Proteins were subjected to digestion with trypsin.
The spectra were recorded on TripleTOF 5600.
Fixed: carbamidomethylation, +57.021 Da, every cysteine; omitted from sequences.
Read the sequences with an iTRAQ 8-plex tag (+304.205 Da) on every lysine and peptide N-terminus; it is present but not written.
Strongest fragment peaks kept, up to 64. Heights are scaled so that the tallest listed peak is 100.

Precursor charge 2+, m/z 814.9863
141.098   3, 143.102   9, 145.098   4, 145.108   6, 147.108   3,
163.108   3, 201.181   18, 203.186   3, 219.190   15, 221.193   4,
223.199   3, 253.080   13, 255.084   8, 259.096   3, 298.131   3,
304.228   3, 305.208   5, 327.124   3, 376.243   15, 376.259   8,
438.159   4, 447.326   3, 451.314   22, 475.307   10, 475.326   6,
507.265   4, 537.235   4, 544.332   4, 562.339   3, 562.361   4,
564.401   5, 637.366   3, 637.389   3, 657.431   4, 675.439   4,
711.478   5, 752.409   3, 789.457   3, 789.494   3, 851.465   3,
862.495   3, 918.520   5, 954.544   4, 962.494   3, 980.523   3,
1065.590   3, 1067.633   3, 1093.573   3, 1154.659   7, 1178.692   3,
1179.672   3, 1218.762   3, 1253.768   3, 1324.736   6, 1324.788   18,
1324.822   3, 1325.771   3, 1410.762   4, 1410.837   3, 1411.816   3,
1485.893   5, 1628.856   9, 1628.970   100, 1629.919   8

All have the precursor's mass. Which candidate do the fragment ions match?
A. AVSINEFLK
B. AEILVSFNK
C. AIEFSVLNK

The answer is AVSINEFLK, option A. The b and y ions that match come to 13 for A, 3 for B and 3 for C.

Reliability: high
Peak annotations: {"y1": 451.314, "y2": 564.401, "y3": 711.478, "y5": 954.544, "y6": 1067.633, "y7": 1154.659, "b1": 376.243, "b2": 475.326, "b3": 562.361, "b4": 675.439, "b6": 918.520, "b7": 1065.590, "b8": 1178.692, "b3-H2O": 544.332, "b4-H2O": 657.431, "a2": 447.326}